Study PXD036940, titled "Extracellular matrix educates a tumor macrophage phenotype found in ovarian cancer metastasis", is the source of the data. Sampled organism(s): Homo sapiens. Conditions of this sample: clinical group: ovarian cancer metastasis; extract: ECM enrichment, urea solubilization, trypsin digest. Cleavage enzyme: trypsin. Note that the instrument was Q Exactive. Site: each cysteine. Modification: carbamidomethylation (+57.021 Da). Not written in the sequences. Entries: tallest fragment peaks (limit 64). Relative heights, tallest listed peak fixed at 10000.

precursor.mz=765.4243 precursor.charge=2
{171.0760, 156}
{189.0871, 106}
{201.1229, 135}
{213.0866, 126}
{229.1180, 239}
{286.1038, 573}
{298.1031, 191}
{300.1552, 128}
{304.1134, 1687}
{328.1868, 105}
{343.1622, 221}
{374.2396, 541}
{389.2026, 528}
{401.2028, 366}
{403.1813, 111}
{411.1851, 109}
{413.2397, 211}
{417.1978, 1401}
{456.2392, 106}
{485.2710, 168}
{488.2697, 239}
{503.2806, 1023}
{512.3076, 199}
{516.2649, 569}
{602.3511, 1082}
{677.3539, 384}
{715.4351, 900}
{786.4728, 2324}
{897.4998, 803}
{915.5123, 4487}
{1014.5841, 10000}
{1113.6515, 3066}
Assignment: STDLVVEAIVENLK
ID confidence: 0.99
Could also be: nothing close
Modifications: none
Chemical formula: C67H116N16O24
Theoretical neutral mass: 1528.8348 Da
Mass error: -0.5 ppm
Share of listed intensity explained: 95%
Backbone bonds with an ion: 10 of 13
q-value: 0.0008
Source protein: Hydroxyacyl-coenzyme A dehydrogenase, mitochondrial (HADH, Q16836)
Measured neutral mass: 1528.834 Da
Termini: one end was not made by the enzyme
Assignments:
y3: 374.2396
y4: 503.2806
y5: 602.3511
y6: 715.4351
y7: 786.4728
y8: 915.5123
y9: 1014.5841
y10: 1113.6515
b2: 189.0871
b3: 304.1134
b4: 417.1978
b5: 516.2649
y4-18: 485.2710
y8-18: 897.4998
b2-18: 171.0760
b3-18: 286.1038
a4: 389.2026
a5: 488.2697
internal DL-28: 201.1229
internal DL: 229.1180
internal VEA: 300.1552
internal DLV: 328.1868
internal VEN: 343.1622
internal VEAI: 413.2397